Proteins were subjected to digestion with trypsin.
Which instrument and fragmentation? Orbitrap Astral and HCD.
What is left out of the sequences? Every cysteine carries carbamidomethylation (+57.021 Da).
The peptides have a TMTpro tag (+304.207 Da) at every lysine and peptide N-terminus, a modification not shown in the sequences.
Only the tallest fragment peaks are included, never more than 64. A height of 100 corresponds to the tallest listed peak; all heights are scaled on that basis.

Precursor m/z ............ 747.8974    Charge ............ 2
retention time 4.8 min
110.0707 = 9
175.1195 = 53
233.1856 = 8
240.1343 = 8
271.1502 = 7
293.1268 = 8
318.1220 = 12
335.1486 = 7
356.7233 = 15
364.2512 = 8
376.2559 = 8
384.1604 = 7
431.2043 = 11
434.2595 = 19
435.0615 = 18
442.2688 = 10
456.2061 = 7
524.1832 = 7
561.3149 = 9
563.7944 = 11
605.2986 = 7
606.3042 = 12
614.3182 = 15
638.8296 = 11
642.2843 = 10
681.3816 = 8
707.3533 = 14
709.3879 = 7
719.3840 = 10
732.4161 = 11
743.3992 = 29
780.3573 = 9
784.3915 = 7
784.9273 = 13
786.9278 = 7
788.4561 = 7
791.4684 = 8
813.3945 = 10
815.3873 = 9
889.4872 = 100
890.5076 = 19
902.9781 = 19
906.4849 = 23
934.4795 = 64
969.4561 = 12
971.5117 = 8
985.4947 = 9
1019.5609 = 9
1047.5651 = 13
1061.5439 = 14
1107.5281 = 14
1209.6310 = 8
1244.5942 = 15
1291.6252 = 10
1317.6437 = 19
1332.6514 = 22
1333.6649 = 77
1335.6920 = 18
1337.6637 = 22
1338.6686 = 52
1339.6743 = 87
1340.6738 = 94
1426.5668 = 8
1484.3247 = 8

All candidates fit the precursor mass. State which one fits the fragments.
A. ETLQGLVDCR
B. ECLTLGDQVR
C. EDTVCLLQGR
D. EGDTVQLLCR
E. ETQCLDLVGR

EGDTVQLLCR (D). For the b and y ions, the match counts are 4 for A, 3 for B, 3 for C, 11 for D and 3 for E.

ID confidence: 99%
Annotated peaks: 175.1195: y1+, 335.1486: y2+, 561.3149: y4+, 788.4561: y6+, 889.4872: y7+, 1061.5439: y9+, 434.2595: b1+, 606.3042: b3+, 707.3533: b4+, 934.4795: b6+, 1047.5651: b7+, 318.1220: y2-NH3+, 431.2043: y3-NH3+, 906.4849: a6+, 442.2688: int. TVQL